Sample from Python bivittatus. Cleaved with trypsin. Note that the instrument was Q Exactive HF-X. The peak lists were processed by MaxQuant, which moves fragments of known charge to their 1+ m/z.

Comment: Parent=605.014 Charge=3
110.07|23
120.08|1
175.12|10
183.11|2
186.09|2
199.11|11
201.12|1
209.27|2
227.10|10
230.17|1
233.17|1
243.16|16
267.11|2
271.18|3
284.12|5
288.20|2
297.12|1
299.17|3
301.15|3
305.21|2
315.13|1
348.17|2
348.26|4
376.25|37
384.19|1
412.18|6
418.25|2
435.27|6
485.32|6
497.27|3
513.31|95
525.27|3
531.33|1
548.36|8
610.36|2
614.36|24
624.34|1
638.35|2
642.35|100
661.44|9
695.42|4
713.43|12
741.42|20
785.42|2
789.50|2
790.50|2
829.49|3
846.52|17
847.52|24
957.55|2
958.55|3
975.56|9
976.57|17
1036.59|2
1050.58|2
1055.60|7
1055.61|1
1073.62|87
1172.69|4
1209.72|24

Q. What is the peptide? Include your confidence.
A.
1) (tmtpro)-AHEVPEGQLLFIR, 0.99

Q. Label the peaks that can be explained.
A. 110.07 immonium H | 120.08 immonium F | 175.12 y(1) | 186.09 internal GQ | 199.11 internal PE-CO | 227.10 internal PE | 267.11 internal HE | 271.18 y(2)-NH3 | 284.12 internal PEG | 288.20 y(2) | 297.12 internal EGQ-H2O | 299.17 internal GQL | 305.21 intact tag | 315.13 internal EGQ | 348.26 a(1) | 376.25 b(1) | 412.18 internal PEGQ | 418.25 y(3)-NH3 | 435.27 y(3) | 485.32 a(2) | 513.31 b(2) | 525.27 internal PEGQL | 531.33 y(4)-NH3 | 548.36 y(4) | 614.36 a(3) | 624.34 b(3)-H2O | 638.35 internal PEGQLL | 642.35 b(3) | 661.44 y(5) | 713.43 a(4) | 741.42 b(4) | 789.50 y(6) | 829.49 y(7)-NH3 | 846.52 y(7) | 957.55 y(8)-H2O | 975.56 y(8) | 1055.60 y(9)-NH3

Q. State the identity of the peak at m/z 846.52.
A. It is y(7) at m/z 846.52: the last 7 residues (GQLLFIR), charge 1+.